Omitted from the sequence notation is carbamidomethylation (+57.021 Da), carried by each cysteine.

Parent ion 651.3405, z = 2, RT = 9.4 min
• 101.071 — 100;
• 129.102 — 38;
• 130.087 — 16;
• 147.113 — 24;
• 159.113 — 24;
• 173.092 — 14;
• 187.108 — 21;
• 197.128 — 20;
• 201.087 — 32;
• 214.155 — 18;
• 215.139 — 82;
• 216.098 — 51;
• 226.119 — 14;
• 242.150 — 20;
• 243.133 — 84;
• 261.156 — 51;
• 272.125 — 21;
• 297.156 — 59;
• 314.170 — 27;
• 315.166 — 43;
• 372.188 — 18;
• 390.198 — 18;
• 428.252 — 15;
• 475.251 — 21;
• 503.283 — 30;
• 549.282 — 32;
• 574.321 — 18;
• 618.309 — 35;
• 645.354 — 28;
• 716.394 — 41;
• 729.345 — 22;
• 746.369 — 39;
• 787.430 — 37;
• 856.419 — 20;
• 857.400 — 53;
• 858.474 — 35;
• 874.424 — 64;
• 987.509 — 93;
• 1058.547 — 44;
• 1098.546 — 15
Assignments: 147.113 y1+, 261.156 y2+, 390.198 y3+, 503.283 y4+, 618.309 y5+, 746.369 y6+, 874.424 y7+, 987.509 y8+, 187.108 b2+, 315.166 b3+, 428.252 b4+, 129.102 y1-H2O+, 130.087 y1-NH3+, 372.188 y3-H2O+, 729.345 y6-NH3+, 856.419 y7-H2O+, 857.400 y7-NH3+, 1098.546 y9-NH3+, 549.282 y9-H2O++, 297.156 b3-H2O+, 159.113 a2+, 214.155 int(QI-CO), 215.139 int(LE-CO), 216.098 int(SQ), 242.150 int(QI), 243.133 int(LE), 101.071 immonium Q
Proposed peptide: VSQIQQDLENK (confidence 99%)
Modifications: none; Formula: C54H92N16O21; Calculated monoisotopic mass: 1300.6623 Da; Precursor mass error: +3.2 ppm; Intensity explained: 75%; Bond coverage: 9 of 10; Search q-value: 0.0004; Source protein: Zipper-like domain-containing protein (zipA, Q54L07); Species: Dictyostelium discoideum; Precursor neutral mass: 1300.666 Da

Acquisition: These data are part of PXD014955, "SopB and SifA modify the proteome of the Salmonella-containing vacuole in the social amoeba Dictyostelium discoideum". Species listed for the study: Dictyostelium discoideum and Salmonella enterica subsp. enterica serovar Typhimurium str. 14028S. Sample details: fraction: gel slice 3. enzyme=trypsin. Tandem mass spectra were obtained on Q Exactive by means of HCD fragmentation.